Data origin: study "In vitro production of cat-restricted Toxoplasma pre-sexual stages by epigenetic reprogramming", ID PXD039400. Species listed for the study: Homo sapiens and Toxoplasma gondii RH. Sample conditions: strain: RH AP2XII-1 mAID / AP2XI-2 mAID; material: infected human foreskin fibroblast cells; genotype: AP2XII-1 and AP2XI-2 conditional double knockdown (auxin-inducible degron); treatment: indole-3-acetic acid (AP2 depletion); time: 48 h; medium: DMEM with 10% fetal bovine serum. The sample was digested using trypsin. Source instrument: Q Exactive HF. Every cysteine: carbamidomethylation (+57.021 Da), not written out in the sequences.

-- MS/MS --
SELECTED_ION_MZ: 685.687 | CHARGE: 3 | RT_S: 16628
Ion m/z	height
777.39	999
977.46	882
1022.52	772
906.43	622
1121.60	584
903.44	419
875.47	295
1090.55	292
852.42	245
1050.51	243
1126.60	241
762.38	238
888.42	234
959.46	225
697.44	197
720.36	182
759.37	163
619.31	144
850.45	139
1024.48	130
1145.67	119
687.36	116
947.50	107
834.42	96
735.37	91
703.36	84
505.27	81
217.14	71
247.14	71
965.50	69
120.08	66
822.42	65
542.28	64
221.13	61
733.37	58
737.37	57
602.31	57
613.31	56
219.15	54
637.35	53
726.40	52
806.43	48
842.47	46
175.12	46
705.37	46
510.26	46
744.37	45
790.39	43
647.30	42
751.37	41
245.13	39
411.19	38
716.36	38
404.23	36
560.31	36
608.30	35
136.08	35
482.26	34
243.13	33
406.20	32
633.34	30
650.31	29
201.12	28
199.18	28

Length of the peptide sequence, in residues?
18 residues in total.

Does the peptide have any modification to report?
No, none to report.

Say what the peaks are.
175.12 is y1, 404.23 is y3, 505.27 is y4, 619.31 is y5, 720.36 is y6, 777.39 is y7, 906.43 is y8, 977.46 is y9, 1090.55 is y10, 602.31 is y11²⁺, 245.13 is b2, 560.31 is b5, 852.42 is b7, 965.50 is b8, 759.37 is y7-H2O, 888.42 is y8-H2O, 959.46 is y9-H2O, 705.37 is b6-H2O, 834.42 is b7-H2O, 947.50 is b8-H2O, 217.14 is a2, 406.20 is internal-LYE, 136.08 is imm Y

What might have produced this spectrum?
MLTTLYELLAEGTNTQTR [99%]

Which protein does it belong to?
Eukaryotic translation initiation factor 3 subunit E (BN1205_020770, B6KDN0, Toxoplasma gondii), residues 161 to 178.

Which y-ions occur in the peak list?
y1, y3, y4, y5, y6, y7, y8, y9, y10 and y11.

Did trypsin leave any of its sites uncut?
Zero.

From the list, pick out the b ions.
b2, b5, b7 and b8.